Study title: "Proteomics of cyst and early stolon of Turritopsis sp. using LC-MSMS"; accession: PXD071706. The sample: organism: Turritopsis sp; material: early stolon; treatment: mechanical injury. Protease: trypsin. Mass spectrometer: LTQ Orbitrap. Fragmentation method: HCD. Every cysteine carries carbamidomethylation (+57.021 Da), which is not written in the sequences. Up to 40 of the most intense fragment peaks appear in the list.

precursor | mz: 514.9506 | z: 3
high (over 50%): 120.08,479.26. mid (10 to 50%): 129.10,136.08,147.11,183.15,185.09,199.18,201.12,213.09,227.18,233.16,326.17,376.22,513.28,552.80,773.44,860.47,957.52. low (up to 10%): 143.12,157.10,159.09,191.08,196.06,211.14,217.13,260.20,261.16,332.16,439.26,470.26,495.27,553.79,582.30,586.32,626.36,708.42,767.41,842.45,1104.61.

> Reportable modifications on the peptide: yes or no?
No modification to report.

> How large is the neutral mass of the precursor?
From (m/z − 1.00728) × 3 we get 1541.830 Da.

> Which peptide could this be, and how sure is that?
- DPILFPSFIHTQK (near certain)

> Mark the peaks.
120.08 immonium F, 129.10 y1-18, 147.11 y1, 183.15 internal PI-28, 185.09 a2, 199.18 internal IL-28, 211.14 internal PI, 213.09 b2, 227.18 internal IL, 233.16 internal LF-28, 261.16 internal LF, 326.17 b3, 376.22 y3, 439.26 b4, 470.26 y8-18^2, 479.26 y8^2, 495.27 y4-18, 513.28 y4, 552.80 y9^2, 582.30 internal PSFIH, 586.32 b5, 626.36 y5, 773.44 y6, 842.45 y7-18, 860.47 y7, 957.52 y8

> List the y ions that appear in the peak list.
y1, y3, y4, y5, y6, y7, y8 and y9.

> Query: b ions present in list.
b2, b3, b4 and b5.